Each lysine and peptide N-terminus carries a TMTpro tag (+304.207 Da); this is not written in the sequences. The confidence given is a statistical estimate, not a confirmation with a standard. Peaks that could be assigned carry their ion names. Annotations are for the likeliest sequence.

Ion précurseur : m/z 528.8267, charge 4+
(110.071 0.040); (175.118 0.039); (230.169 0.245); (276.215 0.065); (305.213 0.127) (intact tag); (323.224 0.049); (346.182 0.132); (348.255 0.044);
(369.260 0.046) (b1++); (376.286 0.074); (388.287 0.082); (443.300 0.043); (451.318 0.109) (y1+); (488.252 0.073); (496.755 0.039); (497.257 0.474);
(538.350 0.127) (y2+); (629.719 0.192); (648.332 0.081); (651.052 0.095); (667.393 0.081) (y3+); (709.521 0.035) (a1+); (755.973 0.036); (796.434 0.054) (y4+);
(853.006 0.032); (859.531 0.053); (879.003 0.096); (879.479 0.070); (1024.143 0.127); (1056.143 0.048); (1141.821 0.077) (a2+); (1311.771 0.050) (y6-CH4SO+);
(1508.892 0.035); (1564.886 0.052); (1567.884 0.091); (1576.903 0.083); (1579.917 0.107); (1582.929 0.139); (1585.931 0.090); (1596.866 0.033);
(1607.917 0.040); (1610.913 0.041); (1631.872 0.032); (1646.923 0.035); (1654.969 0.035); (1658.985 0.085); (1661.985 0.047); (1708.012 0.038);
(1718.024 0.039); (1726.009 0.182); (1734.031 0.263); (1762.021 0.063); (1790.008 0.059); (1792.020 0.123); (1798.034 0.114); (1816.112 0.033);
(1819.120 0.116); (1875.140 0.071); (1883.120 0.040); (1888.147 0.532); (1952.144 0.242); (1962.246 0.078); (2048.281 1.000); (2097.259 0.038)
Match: KKM[+15.9949]EESK
Match probability: 90%
Alternative assignments: none in contention
Molecular formula: C68[13C]28H166N14[15N]8O26S; Intensity explained: 10%; Bond coverage: 5 of 6; Taxon: Mus musculus; Residues whose order the peaks leave open: K2-M3

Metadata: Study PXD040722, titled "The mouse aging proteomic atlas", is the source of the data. The sample is from Mus musculus. Sample details: strain: C57BL/6J; genotype: wild type; mixed in run: ages 6, 15, 24 and 30 months. Proteolytic enzyme: trypsin. Note that the instrument was Orbitrap Fusion Lumos.